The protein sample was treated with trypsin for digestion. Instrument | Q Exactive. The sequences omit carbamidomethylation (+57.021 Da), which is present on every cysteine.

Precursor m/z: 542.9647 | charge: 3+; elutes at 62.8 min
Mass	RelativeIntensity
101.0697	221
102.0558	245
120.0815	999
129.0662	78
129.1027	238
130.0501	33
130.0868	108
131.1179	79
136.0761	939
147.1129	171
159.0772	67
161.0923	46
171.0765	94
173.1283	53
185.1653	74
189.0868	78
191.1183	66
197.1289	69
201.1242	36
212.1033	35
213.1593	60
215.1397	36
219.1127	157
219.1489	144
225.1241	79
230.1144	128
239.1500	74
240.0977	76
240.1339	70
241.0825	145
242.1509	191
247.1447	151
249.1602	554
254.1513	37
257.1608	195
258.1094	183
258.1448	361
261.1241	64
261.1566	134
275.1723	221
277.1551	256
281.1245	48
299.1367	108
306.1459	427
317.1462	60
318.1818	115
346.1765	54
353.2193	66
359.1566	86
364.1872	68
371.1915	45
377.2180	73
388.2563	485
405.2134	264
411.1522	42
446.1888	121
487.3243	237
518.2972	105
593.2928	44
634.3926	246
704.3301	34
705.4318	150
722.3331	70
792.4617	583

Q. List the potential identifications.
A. LYSTQEISAFVLQK (99%)

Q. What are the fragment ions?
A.
101.07  immonium Q
102.06  immonium E
120.08  immonium F
129.10  y1-H2O
130.09  y1-NH3
136.08  immonium Y
147.11  y1
159.08  internal SA
161.09  internal ST-CO
171.08  internal ST-H2O
173.13  internal IS-CO
185.17  internal VL-CO
189.09  internal ST
191.12  internal AF-CO
201.12  internal IS
212.10  internal TQ-H2O
213.16  internal VL
219.11  internal AF
219.15  internal FV-CO
230.11  internal TQ
240.10  internal QE-H2O
242.15  internal LQ
247.14  internal FV
249.16  a2
257.16  y2-H2O
258.11  internal QE
258.14  y2-NH3
275.17  y2
277.16  b2
299.14  internal STQ-H2O
306.15  internal SAF
317.15  internal STQ
318.18  internal AFV
346.18  b3-H2O
353.22  y6++
359.16  internal TQE
364.19  b3
371.19  internal QEI
388.26  y3
405.21  internal SAFV
446.19  internal STQE
487.32  y4
593.29  b5
634.39  y5
704.33  b6-H2O
705.43  y6
722.33  b6
792.46  y7

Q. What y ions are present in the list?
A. y1, y2, y3, y4, y5, y6 and y7.

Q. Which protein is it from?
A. Chaperone protein DnaK (dnaK, A0A0B7GVT9, Treponema phagedenis), residues 106 to 119.

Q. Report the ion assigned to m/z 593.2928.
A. What appears at m/z 593.2928 is b5, namely the first 5 residues (LYSTQ), charge 1+.

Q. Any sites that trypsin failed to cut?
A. Zero.